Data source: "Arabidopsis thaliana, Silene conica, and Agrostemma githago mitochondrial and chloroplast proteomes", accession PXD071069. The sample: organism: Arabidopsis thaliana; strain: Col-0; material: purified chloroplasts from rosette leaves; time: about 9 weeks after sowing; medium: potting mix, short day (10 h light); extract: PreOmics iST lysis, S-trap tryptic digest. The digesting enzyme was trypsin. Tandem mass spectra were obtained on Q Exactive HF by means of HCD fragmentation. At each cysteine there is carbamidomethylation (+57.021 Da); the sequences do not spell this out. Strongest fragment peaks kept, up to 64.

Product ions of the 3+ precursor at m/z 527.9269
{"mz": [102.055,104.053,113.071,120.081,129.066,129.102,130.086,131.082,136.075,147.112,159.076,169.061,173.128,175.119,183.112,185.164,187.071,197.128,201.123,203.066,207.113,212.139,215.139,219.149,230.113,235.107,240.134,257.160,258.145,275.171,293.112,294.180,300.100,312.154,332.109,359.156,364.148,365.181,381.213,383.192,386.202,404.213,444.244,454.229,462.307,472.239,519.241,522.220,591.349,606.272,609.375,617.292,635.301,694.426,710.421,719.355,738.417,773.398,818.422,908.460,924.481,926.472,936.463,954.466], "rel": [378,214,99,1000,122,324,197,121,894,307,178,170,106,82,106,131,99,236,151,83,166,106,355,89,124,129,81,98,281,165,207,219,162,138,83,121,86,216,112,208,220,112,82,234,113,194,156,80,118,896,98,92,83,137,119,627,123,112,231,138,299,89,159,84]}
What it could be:
* EISAAYEVLSDEQK [0.99]
Modified residues: none
Molecular formula: C68H108N16O27
Bond coverage: 9 of 13
Observed mass: 1580.759 Da
Stretches of unproven order: E1-A5
Peak assignments:
a1+: 102.06
y1-H2O+: 129.10
y1-NH3+: 130.09
internal SA-CO: 131.08
imm. Y: 136.08
y1+: 147.11
internal SA: 159.08
internal IS-CO: 173.13
internal IS-H2O: 183.11
internal IS: 201.12
internal SD: 203.07
internal AY-CO: 207.11
a2+: 215.14
internal SAA: 230.11
internal AY: 235.11
y2-H2O+: 257.16
y2-NH3+: 258.15
y2+: 275.17
internal YE: 293.11
b3-H2O+: 312.15
internal SDE: 332.11
internal AYE: 364.15
b4-H2O+: 383.19
y3-H2O+: 386.20
y3+: 404.21
a5+: 444.24
b5-H2O+: 454.23
b5+: 472.24
y4+: 519.24
y5+: 606.27
b6-H2O+: 617.29
b6+: 635.30
y6+: 719.36
y7+: 818.42